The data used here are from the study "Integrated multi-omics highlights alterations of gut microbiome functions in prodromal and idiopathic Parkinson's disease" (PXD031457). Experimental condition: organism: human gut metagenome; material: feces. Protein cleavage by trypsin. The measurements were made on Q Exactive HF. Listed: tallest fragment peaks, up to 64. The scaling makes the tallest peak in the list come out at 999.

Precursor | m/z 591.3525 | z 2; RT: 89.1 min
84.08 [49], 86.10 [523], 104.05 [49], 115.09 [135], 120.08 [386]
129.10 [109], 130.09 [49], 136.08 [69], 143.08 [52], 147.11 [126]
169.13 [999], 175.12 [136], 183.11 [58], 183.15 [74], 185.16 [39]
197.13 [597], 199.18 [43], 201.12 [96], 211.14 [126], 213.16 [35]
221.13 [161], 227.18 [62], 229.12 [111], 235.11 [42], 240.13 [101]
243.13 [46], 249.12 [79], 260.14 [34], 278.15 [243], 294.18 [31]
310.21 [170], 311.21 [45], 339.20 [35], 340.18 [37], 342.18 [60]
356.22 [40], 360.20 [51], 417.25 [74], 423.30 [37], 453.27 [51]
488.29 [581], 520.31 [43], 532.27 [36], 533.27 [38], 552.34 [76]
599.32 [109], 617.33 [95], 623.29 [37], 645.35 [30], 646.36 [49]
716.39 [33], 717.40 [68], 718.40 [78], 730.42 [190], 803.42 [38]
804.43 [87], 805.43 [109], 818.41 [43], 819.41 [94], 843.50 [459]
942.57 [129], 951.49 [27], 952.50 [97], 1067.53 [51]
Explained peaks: 147.11 (y1), 278.15 (y2), 488.29 (y4), 617.33 (y5), 730.42 (y6), 843.50 (y7), 942.57 (y8), 520.31 (y9 2+), 143.08 (b2), 240.13 (b3), 339.20 (b4), 129.10 (y1-H2O), 130.09 (y1-NH3), 260.14 (y2-H2O), 599.32 (y5-H2O), 115.09 (a2), 311.21 (a4), 310.21 (int. PVL), 340.18 (int. LEP), 342.18 (int. PIM), 356.22 (int. LLE), 423.30 (int. PVLL), 453.27 (int. LLEP), 552.34 (int. PVLLE), 84.08 (K-NH3 immonium), 86.10 (L/I immonium), 104.05 (M immonium)
Candidate peptides:
#1 AAPVLLEPIMK [secure, 99%]
Mods: none; Molecular formula: C55H96N12O14S; Calculated monoisotopic mass: 1180.6890 Da; Precursor mass error: +1.3 ppm; Intensity explained: 46%; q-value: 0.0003; Residues whose order the peaks leave open: P8-I9